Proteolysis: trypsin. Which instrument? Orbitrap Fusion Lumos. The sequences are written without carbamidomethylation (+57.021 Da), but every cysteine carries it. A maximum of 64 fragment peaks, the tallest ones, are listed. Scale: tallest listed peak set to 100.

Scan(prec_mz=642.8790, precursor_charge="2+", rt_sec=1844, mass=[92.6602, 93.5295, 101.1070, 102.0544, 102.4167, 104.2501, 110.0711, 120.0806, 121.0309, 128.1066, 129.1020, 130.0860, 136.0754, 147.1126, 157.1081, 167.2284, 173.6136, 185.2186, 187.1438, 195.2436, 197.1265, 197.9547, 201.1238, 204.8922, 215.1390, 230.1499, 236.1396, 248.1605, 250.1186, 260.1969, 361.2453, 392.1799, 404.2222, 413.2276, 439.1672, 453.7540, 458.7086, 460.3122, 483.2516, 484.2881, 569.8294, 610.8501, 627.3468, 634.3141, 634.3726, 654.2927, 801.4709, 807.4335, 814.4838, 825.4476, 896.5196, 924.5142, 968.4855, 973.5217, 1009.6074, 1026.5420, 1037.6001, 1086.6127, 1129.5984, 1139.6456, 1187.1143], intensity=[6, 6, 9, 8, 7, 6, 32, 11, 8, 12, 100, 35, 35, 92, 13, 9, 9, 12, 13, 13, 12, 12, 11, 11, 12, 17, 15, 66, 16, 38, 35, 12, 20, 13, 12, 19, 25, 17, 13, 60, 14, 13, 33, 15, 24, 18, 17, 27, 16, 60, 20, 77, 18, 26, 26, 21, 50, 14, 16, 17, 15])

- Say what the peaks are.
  [(147.1126, "y1"), (248.1605, "y2"), (361.2453, "y3"), (460.3122, "y4"), (801.4709, "y7"), (484.2881, "b4"), (627.3468, "b5"), (825.4476, "b7"), (413.2276, "b7^2+"), (924.5142, "b8"), (1037.6001, "b9"), (569.8294, "b10^2+"), (129.1020, "y1-H2O"), (130.0860, "y1-NH3"), (230.1499, "y2-H2O"), (807.4335, "b7-H2O"), (404.2222, "b7-H2O^2+"), (453.7540, "b8-H2O^2+"), (896.5196, "a8"), (1009.6074, "a9"), (634.3726, "prec-NH3^2+"), (187.1438, "LT-CO internal"), (197.1265, "LT-H2O internal"), (201.1238, "TV internal"), (215.1390, "LT internal"), (101.1070, "imm(K)")]

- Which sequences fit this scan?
  RIVDE[+14.0157]PTVLTK, probable, 90%